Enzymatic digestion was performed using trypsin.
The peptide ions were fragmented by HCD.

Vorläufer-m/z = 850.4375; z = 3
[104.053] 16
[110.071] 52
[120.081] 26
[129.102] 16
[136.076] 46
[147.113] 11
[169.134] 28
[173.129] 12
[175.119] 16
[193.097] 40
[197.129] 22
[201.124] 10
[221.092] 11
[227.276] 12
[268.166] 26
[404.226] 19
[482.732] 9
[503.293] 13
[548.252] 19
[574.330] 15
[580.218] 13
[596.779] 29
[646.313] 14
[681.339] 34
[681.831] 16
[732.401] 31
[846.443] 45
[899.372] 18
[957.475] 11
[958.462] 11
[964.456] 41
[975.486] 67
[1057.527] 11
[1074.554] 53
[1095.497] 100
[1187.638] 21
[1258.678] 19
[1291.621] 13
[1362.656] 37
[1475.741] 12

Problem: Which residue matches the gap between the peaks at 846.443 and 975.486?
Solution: Observed difference: 129.043. Matching residue: glutamate (E). Residue mass: 129.043.

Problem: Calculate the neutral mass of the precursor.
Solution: The neutral mass is 2548.291 Da, from (m/z − 1.00728) × 3.

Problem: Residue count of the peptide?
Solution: The peptide is 24 residues long.

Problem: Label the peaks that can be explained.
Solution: 175.119 -> y1 +R, 404.226 -> y3 +TQ, 503.293 -> y4 +V, 574.330 -> y5 +A, 732.401 -> y7 +GT, 846.443 -> y8 +N, 975.486 -> y9 +E, 1074.554 -> y10 +V, 1187.638 -> y11 +I, 1258.678 -> y12 +A, 681.339 -> b6, 964.456 -> b9 +PGE, 482.732 -> b9^2, 1095.497 -> b10 +M, 548.252 -> b10^2, 596.779 -> b11^2 +P, 1291.621 -> b12 +V, 646.313 -> b12^2, 1362.656 -> b13 +A, 681.831 -> b13^2, 1475.741 -> b14 +I, 957.475 -> y9-H2O, 958.462 -> y9-NH3, 1057.527 -> y10-NH3, 169.134 -> internal PV-CO, 173.129 -> internal VT-CO, 197.129 -> internal PV, 201.124 -> internal VT, 268.166 -> internal PVA, 104.053 -> immonium M, 110.071 -> immonium H

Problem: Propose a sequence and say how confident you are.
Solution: LIEHGMPGEMPVAIVENGTAVTQR, probability 0.99

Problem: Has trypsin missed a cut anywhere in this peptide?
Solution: No missed sites.

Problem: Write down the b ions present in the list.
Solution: b6, b9, b10, b11, b12, b13 and b14.

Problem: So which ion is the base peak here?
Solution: The ion at m/z 1095.497 is b10, corresponding to the first 10 residues (LIEHGMPGEM), charge 1+.